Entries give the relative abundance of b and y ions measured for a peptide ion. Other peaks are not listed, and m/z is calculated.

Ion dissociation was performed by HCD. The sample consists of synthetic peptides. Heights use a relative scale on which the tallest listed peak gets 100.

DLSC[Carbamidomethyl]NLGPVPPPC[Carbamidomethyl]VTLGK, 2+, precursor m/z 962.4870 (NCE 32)
1) [147.113,1] [y1]
2) [204.134,1] [y2]
3) [229.118,4] [b2]
4) [316.150,1] [b3]
5) [317.218,1] [y3]
6) [418.266,3] [y4]
7) [590.224,3] [b5]
8) [703.308,8] [b6]
9) [760.329,1] [b7]
10) [774.418,8] [y7]
11) [871.471,17] [y8]
12) [968.523,100] [y9]
13) [1164.645,8] [y11]
14) [1221.666,17] [y12]
15) [1334.750,2] [y13]

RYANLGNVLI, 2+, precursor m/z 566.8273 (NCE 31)
1) [132.102,34] [y1]
2) [245.186,29] [y2]
3) [338.182,11] [b6++]
4) [395.204,10] [b7++]
5) [444.738,28] [b8++]
6) [505.252,14] [b4]
7) [618.336,12] [b5]
8) [675.357,23] [b6]
9) [789.400,100] [b7]
10) [888.469,88] [b8]
11) [1001.553,18] [b9]

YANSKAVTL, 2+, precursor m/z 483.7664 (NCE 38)
1) [132.102,100] [y1]
2) [233.150,84] [y2]
3) [235.108,73] [b2]
4) [349.151,23] [b3]
5) [436.183,12] [b4]
6) [531.350,14] [y5]
7) [564.278,13] [b5]
8) [635.315,44] [b6]
9) [732.425,12] [y7]
10) [734.383,12] [b7]
11) [803.462,12] [y8]
12) [835.431,4] [b8]

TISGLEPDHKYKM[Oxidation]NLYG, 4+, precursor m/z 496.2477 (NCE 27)
1) [215.139,44] [b2]
2) [239.103,19] [y2]
3) [359.193,9] [b4]
4) [461.224,10] [y11+++]
5) [472.277,5] [b5]
6) [541.933,4] [y13+++]
7) [560.940,5] [y14+++]
8) [585.292,16] [y9++]
9) [589.951,41] [y15+++]
10) [691.332,100] [y11++]
11) [755.853,25] [y12++]
12) [812.395,15] [y13++]
13) [813.399,4] [b8]
14) [840.906,16] [y14++]
15) [884.422,5] [y15++]

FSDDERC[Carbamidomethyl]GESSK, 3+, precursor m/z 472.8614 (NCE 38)
1) [147.113,95] [y1]
2) [234.145,58] [y2]
3) [235.108,10] [b2]
4) [321.177,46] [y3]
5) [412.190,10] [y7++]
6) [476.711,80] [y8++]
7) [507.241,11] [y5]
8) [534.225,51] [y9++]
9) [591.738,31] [y10++]
10) [635.254,100] [y11++]
11) [667.272,11] [y6]

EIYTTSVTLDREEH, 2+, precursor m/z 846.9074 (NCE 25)
1) [156.077,47] [y1]
2) [243.134,36] [b2]
3) [285.119,10] [y2]
4) [406.197,17] [b3]
5) [414.162,6] [y3]
6) [507.245,13] [b4]
7) [570.263,13] [y4]
8) [593.789,9] [y10++]
9) [644.312,30] [y11++]
10) [685.290,53] [y5]
11) [695.325,5] [b6]
12) [725.844,97] [y12++]
13) [782.386,11] [y13++]
14) [798.374,31] [y6]
15) [895.441,4] [b8]
16) [899.422,100] [y7]
17) [998.490,31] [y8]
18) [1085.522,72] [y9]
19) [1186.570,49] [y10]
20) [1279.653,5] [b11]
21) [1287.618,45] [y11]
22) [1408.695,7] [b12]
23) [1450.681,24] [y12]
24) [1537.738,23] [b13]

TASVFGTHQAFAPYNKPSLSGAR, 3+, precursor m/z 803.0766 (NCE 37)
1) [173.092,18] [b2]
2) [175.119,9] [y1]
3) [260.124,13] [b3]
4) [303.178,3] [y3]
5) [390.210,5] [y4]
6) [408.240,2] [y8++]
7) [590.326,10] [y6]
8) [595.320,7] [y11++]
9) [687.378,100] [y7]
10) [739.891,2] [y14++]
11) [801.389,4] [b8]
12) [815.473,10] [y8]
13) [872.450,3] [y16++]
14) [929.516,10] [y9]
15) [1000.485,8] [b10]
16) [1092.580,6] [y10]
17) [1147.553,8] [b11]
18) [1189.632,27] [y11]
19) [1218.590,9] [b12]
20) [1407.738,7] [y13]
21) [1478.775,7] [y14]

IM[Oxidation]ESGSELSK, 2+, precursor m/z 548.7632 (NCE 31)
1) [147.113,8] [y1]
2) [234.145,18] [y2]
3) [261.127,20] [b2]
4) [347.229,12] [y3]
5) [390.169,7] [b3]
6) [476.271,3] [y4]
7) [477.201,1] [b4]
8) [492.221,25] [y9++]
9) [563.304,4] [y5]
10) [620.325,17] [y6]
11) [707.357,44] [y7]
12) [750.297,3] [b7]
13) [836.400,100] [y8]
14) [983.435,29] [y9]

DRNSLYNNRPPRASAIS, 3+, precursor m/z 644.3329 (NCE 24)
1) [106.050,20] [y1]
2) [219.134,8] [y2]
3) [272.135,14] [b2]
4) [534.799,12] [y10++]
5) [567.276,100] [b9++]
6) [586.294,11] [b5]
7) [615.802,12] [b10++]
8) [673.352,21] [y12++]
9) [729.894,13] [y13++]
10) [773.410,20] [y14++]
11) [798.447,65] [y8]
12) [830.432,40] [y15++]

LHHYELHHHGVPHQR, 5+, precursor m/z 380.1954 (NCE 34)
1) [175.119,29] [y1]
2) [220.622,18] [y3++]
3) [251.150,29] [b2]
4) [269.148,61] [y4++]
5) [276.140,9] [b4++]
6) [277.484,16] [y7+++]
7) [303.178,65] [y2]
8) [388.209,15] [b3]
9) [415.723,18] [y7++]
10) [440.236,45] [y3]
11) [484.252,8] [y8++]
12) [534.262,7] [b8++]
13) [537.289,100] [y4]
14) [636.358,7] [y5]
15) [680.315,22] [b5]
16) [693.379,24] [y6]
17) [830.438,14] [y7]

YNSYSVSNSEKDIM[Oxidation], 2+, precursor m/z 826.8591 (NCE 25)
1) [166.053,100] [y1]
2) [278.114,42] [b2]
3) [365.146,30] [b3]
4) [522.259,16] [y4]
5) [688.306,16] [y12++]
6) [738.334,13] [y6]
7) [852.377,24] [y7]
8) [939.409,92] [y8]
9) [1038.477,35] [y9]
10) [1125.509,60] [y10]
11) [1288.573,25] [y11]
12) [1374.581,13] [b12]
13) [1375.605,21] [y12]
14) [1487.665,13] [b13]

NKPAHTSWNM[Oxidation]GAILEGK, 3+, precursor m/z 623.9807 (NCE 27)
1) [147.113,8] [y1]
2) [204.134,19] [y2]
3) [243.145,11] [b2]
4) [274.651,3] [b5++]
5) [325.174,3] [b6++]
6) [333.177,8] [y3]
7) [368.690,3] [b7++]
8) [411.235,1] [b4]
9) [417.723,3] [y8++]
10) [446.261,12] [y4]
11) [461.730,3] [b8++]
12) [474.745,3] [y9++]
13) [518.752,8] [b9++]
14) [548.294,5] [b5]
15) [559.345,8] [y5]
16) [567.784,3] [y10++]
17) [592.269,7] [b10++]
18) [611.300,2] [y11++]
19) [620.780,3] [b11++]
20) [630.382,4] [y6]
21) [649.342,2] [b6]
22) [656.299,9] [b12++]
23) [661.824,3] [y12++]
24) [687.404,18] [y7]
25) [712.841,6] [b13++]
26) [730.354,10] [y13++]
27) [736.374,4] [b7]
28) [765.872,3] [y14++]
29) [769.383,3] [b14++]
30) [814.398,100] [y15++]
31) [833.904,5] [b15++]
32) [834.439,9] [y8]
33) [862.415,2] [b16++]
34) [878.446,2] [y16++]
35) [922.453,3] [b8]
36) [948.482,9] [y9]
37) [1036.496,2] [b9]
38) [1134.561,4] [y10]
39) [1183.531,2] [b10]
40) [1221.593,4] [y11]
41) [1322.641,4] [y12]
42) [1424.674,2] [b13]

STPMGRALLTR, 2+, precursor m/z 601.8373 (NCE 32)
1) [175.119,100] [y1]
2) [189.087,28] [b2]
3) [276.167,11] [y2]
4) [389.251,7] [y3]
5) [393.751,3] [y7++]
6) [459.271,3] [y8++]
7) [502.335,4] [y4]
8) [507.797,71] [y9++]
9) [558.321,4] [y10++]
10) [573.372,19] [y5]
11) [630.303,7] [b6]
12) [701.340,4] [b7]
13) [814.424,7] [b8]
14) [927.508,10] [b9]
15) [1014.588,7] [y9]
16) [1028.556,29] [b10]